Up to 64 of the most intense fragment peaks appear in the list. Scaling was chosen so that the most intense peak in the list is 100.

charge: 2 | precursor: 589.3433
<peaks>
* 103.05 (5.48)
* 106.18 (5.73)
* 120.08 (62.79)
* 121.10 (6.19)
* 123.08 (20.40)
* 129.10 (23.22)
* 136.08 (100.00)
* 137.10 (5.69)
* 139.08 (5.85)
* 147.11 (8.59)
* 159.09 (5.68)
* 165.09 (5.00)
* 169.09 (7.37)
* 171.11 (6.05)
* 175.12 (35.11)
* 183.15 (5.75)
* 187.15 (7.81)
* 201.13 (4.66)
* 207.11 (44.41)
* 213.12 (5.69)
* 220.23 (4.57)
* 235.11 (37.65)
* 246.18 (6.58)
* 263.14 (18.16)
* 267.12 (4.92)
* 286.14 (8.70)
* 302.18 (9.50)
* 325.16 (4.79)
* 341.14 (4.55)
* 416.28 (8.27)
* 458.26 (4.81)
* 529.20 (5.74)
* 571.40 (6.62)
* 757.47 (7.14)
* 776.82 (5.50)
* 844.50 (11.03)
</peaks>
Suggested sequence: YAVSILDGLVK
Conf.: very strong, 99%
Lower-ranked matches: none
Chemical formula: C55H92N12O16
Monoisotopic mass: 1176.6754 Da
Precursor error: -2.9 ppm
Intensity explained: 49%
Backbone bonds with an ion: 6 of 10
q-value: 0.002
Taxon: Phaeodactylum tricornutum
What each peak is: imm(Y) = 136.08 | a2 = 207.11 | b2 = 235.11 | y1-18 = 129.10 | y8 = 844.50 | y1 = 147.11 | y4 = 416.28 | y7 = 757.47 | y2 = 246.18 | int AV = 171.11

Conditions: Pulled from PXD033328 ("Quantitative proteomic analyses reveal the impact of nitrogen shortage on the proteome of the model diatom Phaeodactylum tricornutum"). Sample from Phaeodactylum tricornutum. Conditions of this sample: strain: Pt1 CCMP2561; material: cells; time: 7 days. Protease used: trypsin. Instrument: Q Exactive HF; fragmentation: HCD.